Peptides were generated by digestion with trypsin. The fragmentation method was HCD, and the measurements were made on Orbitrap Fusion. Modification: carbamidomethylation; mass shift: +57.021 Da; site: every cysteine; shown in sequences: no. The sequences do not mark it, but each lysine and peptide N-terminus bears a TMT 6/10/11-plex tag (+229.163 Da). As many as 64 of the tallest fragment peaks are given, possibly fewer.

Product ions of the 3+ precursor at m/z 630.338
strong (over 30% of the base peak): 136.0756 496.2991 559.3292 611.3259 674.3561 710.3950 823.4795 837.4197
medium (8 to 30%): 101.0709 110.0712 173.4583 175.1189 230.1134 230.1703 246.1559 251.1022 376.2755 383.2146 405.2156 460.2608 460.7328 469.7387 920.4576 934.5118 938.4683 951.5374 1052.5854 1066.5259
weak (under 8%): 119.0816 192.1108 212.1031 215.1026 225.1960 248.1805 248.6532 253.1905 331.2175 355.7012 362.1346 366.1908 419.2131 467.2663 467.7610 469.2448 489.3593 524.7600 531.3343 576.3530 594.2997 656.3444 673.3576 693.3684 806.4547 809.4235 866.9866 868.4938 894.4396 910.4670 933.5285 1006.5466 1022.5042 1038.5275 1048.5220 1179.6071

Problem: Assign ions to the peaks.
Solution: y1 (175.12), y2 (246.16), y3 (383.21), y3²⁺ (192.11), y4 (496.30), y4²⁺ (248.65), y5 (611.33), y6 (710.40), y6²⁺ (355.70), y7 (823.48), y8 (951.54), y9 (1052.59), b1 (331.22), b2 (460.26), b3 (559.33), b4 (674.36), b5 (837.42), b6 (938.47), b7 (1066.53), b8 (1179.61), y3-NH3 (366.19), y5-NH3 (594.30), y6-NH3 (693.37), y7-NH3 (806.45), y8-H2O (933.53), y8-NH3 (934.51), y8-H2O²⁺ (467.27), y8-NH3²⁺ (467.76), b4-H2O (656.34), b6-H2O (920.46), b7-H2O (1048.52), a3 (531.33), a5 (809.42), a6 (910.47), a7 (1038.53), int(TQ-H2O) (212.10), int(VN(deam)) (215.10), int(TQ) (230.11), Imm-Q (101.07), Imm-H (110.07), Imm-Y (136.08), tag ion (230.17)

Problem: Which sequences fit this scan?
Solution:
* TEVN(deam)YTQLVDLHAR (almost certain, 99%)

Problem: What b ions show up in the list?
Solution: b1, b2, b3, b4, b5, b6, b7 and b8.